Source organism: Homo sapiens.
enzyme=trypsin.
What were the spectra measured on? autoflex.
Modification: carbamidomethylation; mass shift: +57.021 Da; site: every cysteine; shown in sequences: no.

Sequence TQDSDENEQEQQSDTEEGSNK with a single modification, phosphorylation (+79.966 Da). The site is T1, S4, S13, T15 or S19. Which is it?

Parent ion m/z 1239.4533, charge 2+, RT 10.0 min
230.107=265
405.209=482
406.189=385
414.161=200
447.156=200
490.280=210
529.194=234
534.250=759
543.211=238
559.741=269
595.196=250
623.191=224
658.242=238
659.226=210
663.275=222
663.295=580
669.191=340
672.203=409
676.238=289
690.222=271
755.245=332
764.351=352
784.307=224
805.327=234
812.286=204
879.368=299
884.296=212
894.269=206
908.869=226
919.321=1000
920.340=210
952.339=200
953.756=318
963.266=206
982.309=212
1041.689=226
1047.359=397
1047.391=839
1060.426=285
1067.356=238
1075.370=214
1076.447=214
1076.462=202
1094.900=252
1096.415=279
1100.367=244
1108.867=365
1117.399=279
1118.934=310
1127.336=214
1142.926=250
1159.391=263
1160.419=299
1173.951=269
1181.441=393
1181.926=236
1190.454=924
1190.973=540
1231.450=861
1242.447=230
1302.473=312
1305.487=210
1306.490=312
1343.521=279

Supporting ion data: y7 at 764.351 and y8 at 879.368. Fit: S13, not T15. Judged by y4 at 405.209, y5 at 534.250 and y6 at 663.295, the fit is to S13 and not to S19. The modification must be on S13, not on S4, to fit b8 at 919.321, b9 at 1047.391 and y11 at 1302.473. The modification lies on S13, hence TQDSDENEQEQQS[Phospho]DTEEGSNK.

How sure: 99%
Marked peaks:
405.209,y4
414.161,b4-H2O
529.194,b5-H2O
534.250,y5
658.242,b6-H2O
659.226,b6-NH3
663.295,y6
676.238,b6
764.351,y7
879.368,y8
919.321,b8
1047.391,b9
1076.447,y10-H3PO4
1159.391,b10-NH3
1190.454,prec-H3PO4^2
1302.473,y11